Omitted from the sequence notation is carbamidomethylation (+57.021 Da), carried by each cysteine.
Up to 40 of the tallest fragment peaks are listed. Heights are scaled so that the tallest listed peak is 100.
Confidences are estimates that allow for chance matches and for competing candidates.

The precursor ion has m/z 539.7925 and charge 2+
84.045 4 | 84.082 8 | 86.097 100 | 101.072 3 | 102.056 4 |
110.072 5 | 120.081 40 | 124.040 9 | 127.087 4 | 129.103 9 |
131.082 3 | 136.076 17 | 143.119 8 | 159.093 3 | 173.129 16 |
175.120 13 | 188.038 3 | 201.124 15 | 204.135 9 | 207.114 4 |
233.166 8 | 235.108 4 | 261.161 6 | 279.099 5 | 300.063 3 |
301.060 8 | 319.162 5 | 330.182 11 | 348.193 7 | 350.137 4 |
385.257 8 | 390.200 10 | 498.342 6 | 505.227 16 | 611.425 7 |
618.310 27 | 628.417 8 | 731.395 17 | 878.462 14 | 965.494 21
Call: ISFLIDADGK
Match confidence: confident, 99%
Not ruled out: none
Mods: none | Chemical formula: C49H79N11O16 | Calculated mass: 1077.5706 Da | Mass error: -0.2 ppm | Share of listed intensity explained: 73% | Bond coverage: 8 of 9 | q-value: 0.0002
Interpreted peaks:
84.045 4 <unknown> | 84.082 8 <K-NH3 immonium> | 86.097 100 <L/I immonium> | 101.072 3 <unknown> | 102.056 4 <unknown> |
110.072 5 <unknown> | 120.081 40 <F immonium> | 124.040 9 <unknown> | 127.087 4 <unknown> | 129.103 9 <y1-H2O> |
131.082 3 <unknown> | 136.076 17 <unknown> | 143.119 8 <unknown> | 159.093 3 <unknown> | 173.129 16 <a2> |
175.120 13 <unknown> | 188.038 3 <unknown> | 201.124 15 <b2> | 204.135 9 <y2> | 207.114 4 <SF-CO internal> |
233.166 8 <FL-CO internal> | 235.108 4 <SF internal> | 261.161 6 <FL internal> | 279.099 5 <unknown> | 300.063 3 <unknown> |
301.060 8 <unknown> | 319.162 5 <y3> | 330.182 11 <b3-H2O> | 348.193 7 <b3> | 350.137 4 <unknown> |
385.257 8 <unknown> | 390.200 10 <y4> | 498.342 6 <unknown> | 505.227 16 <y5> | 611.425 7 <unknown> |
618.310 27 <y6> | 628.417 8 <unknown> | 731.395 17 <y7> | 878.462 14 <y8> | 965.494 21 <y9>

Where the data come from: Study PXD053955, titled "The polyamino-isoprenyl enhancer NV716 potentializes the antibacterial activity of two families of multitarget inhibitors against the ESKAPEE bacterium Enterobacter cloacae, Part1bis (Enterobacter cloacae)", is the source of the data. Organism of origin: Enterobacter cloacae. Sample details: strain: ATCC 23355; material: cell lysate; extract: streptavidin enrichment of click-labelled proteins. Proteins were cut into peptides with trypsin. Tandem mass spectra were obtained on Q Exactive Plus. Fragment peaks have been charge-reduced to 1+ wherever their charge could be determined.